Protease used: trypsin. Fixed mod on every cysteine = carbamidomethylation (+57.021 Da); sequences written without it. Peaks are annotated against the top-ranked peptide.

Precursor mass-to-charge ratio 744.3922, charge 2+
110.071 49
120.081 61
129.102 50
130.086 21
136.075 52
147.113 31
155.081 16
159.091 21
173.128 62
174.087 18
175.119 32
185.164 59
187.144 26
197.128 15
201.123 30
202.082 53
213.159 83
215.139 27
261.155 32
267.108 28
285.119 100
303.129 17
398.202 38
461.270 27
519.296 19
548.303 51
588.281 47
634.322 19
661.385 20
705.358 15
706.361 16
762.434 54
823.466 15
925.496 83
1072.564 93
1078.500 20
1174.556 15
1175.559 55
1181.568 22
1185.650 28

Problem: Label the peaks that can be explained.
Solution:
147.113 y1
261.155 y2
461.270 y4
548.303 y5
661.385 y6
762.434 y7
925.496 y8
1072.564 y9
1185.650 y10
202.082 b2
303.129 b3
129.102 y1-18
130.086 y1-17
285.119 b3-18
398.202 b4-18
174.087 a2
173.128 internal-LS-28
187.144 internal-TL-28
197.128 internal-TL-18
201.123 internal-LS
215.139 internal-TL
120.081 imm. F
136.075 imm. Y

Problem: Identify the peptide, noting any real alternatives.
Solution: NSTLFYTLSSLNK
P(correct): 0.99
Not ruled out: none found

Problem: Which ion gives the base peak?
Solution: The signal at m/z 285.119 corresponds to b3-18, namely the first 3 residues (NST), charge 1+ after loss of water.

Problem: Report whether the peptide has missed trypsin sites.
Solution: Count: 0.

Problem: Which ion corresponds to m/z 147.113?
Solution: m/z 147.113 is identified as y1, representing the last residue (K), charge 1+.

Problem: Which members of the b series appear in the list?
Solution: b2 and b3.